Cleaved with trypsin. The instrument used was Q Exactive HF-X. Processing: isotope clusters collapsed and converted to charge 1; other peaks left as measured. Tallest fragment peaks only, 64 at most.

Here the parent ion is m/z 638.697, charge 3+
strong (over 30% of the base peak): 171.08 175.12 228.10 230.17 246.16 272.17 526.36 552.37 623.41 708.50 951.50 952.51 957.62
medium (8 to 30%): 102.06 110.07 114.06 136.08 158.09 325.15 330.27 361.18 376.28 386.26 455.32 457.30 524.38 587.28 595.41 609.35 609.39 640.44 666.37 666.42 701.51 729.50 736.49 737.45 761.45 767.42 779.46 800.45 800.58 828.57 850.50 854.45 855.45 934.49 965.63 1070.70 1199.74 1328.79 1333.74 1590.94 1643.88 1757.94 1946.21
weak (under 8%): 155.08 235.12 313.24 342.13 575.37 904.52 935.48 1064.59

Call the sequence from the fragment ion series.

The 3+ precursor at m/z 638.697 corresponds to a neutral mass of 1913.069 Da.

y series, read from the C-terminus, beginning at water plus a proton (19.018):
y1 175.12: +156.10 = R
y(n) 609.35: +434.23 = a gap, left open
y(n) 666.37: +57.02 = G
y(n) 767.42: +101.05 = T
y(n) 854.45: +87.03 = S
y(n) 951.50: +97.05 = P
y(n) 1064.59: +113.09 = L/I
Spacing between the final y ion and MH+: 849.49 = a gap, left open

b ions, from the N-terminus, starting at a proton (1.007):
b1 114.06: +113.05 = A with the terminal +42.01
b2 171.08: +57.02 = G
b3 228.10: +57.02 = G
b4 325.15: +97.05 = P
b6 779.46: +454.31 = a gap (could be K(+229.16) + P, in either order)
b7 850.50: +71.04 = A

From these steps alone: [Acetyl]-AGGP[gap 454.31]ALPSTG[gap 434.23]R. Each L may be isoleucine.

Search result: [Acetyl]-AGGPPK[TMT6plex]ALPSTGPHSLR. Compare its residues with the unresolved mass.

PK[TMT6plex] weighs 454.311, for the gap of 454.31.
PHSL weighs 434.228, for the gap of 434.23.
The peptide's calculated mass is 1913.069 Da.

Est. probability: 0.99
Explained peaks: 623.41 is internal-PPK[TMT6plex]A, 230.17 is tag ion, 552.37 is internal-PPK[TMT6plex], 951.50 is y9, 175.12 is y1, 171.08 is b2, 228.10 is b3, 526.36 is internal-PK[TMT6plex]A, 850.50 is b7, 110.07 is immonium H, 779.46 is b6, 736.49 is internal-PPK[TMT6plex]AL, 767.42 is y7, 666.37 is y6, 609.35 is y5, 114.06 is b1, 158.09 is y1-17, 609.39 is internal-GPPK[TMT6plex], 325.15 is b4, 761.45 is b6-18, 855.45 is y8+i, 854.45 is y8, 1064.59 is y10